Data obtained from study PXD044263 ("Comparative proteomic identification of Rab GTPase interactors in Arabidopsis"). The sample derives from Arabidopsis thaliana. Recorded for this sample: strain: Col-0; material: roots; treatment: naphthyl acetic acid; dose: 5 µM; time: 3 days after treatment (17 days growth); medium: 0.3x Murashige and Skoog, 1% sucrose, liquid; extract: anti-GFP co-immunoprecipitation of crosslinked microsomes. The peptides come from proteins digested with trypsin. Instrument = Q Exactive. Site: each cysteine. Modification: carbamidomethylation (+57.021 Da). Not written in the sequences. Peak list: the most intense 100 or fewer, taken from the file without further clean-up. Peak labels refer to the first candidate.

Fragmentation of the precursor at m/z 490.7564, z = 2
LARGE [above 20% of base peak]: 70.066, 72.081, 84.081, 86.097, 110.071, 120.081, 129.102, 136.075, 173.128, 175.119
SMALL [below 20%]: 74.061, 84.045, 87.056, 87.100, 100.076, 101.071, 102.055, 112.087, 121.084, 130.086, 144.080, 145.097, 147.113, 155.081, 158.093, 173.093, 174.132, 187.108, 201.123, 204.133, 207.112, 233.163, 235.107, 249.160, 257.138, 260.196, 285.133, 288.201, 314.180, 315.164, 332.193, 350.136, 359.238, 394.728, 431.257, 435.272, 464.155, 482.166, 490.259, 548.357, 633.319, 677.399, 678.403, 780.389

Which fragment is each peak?
147.113 = y1, 204.133 = y2, 332.193 = y3, 431.257 = y4, 633.319 = y6, 780.389 = y7, 201.123 = b2, 129.102 = y1-18, 130.086 = y1-17, 187.108 = y2-17, 314.180 = y3-18, 315.164 = y3-17, 173.128 = a2, 207.112 = int FS-28, 235.107 = int FS, 350.136 = int FSD, 72.081 = imm V, 84.045 = imm Q-17, 84.081 = imm K-17, 86.097 = imm L/I, 101.071 = imm Q, 120.081 = imm F, 87.100 = imm L/I isotope, 121.084 = imm F isotope, 174.132 = a2 isotope

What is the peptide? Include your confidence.
* SLFSDVQGK [almost certain, 99%]

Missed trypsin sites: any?
Zero.

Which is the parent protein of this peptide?
Golgi SNAP receptor complex member 1-2 (GOS12, O22151), residues 202 to 210 (not unique: other genes encoding it, 1).

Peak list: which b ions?
b2.